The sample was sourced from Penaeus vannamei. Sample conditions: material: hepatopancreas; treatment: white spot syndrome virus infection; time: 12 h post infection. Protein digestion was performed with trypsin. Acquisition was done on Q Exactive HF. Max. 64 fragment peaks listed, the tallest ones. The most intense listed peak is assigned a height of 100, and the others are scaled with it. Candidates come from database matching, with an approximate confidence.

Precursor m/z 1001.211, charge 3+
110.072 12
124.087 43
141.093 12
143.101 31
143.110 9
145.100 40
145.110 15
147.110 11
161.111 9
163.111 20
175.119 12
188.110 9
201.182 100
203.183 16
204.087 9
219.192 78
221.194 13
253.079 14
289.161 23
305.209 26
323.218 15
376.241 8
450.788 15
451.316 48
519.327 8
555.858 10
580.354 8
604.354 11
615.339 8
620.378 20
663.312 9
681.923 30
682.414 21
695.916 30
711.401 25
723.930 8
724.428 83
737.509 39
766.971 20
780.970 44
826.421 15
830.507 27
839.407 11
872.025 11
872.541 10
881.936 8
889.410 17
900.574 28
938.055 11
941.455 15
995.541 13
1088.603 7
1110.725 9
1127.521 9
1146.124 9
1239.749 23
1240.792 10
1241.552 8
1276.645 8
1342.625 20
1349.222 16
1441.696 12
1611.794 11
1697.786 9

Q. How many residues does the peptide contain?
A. Number of residues: 17.

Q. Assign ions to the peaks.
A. 451.316 y1, 580.354 y2, 711.401 y3, 826.421 y4, 941.455 y5, 1127.521 y6, 1342.625 y8, 881.936 y12++, 737.509 b1, 900.574 b2, 450.788 b2++, 1110.725 b4, 555.858 b4++, 1239.749 b5, 620.378 b5++, 830.507 b9++, 938.055 b11++, 1088.603 b13++, 1146.124 b14++, 663.312 y8-NH3++, 872.025 b10-H2O++, 995.541 precursor-NH3+++, 110.072 imm H, 305.209 intact tag

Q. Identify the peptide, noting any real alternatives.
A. [iTRAQ8plex]-K[iTRAQ8plex]YPIEHGIITNWDDMEK[iTRAQ8plex]
Assignment confidence: secure, 99%

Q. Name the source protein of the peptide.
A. Cardiac muscle actin (C7M84_001131, A0A3R7N8I3), residues 424 to 440; it is shared, with other genes numbering 94.

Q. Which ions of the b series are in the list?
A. b1, b2, b4, b5, b9, b11, b13 and b14.

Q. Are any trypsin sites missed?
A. 1 (after K1).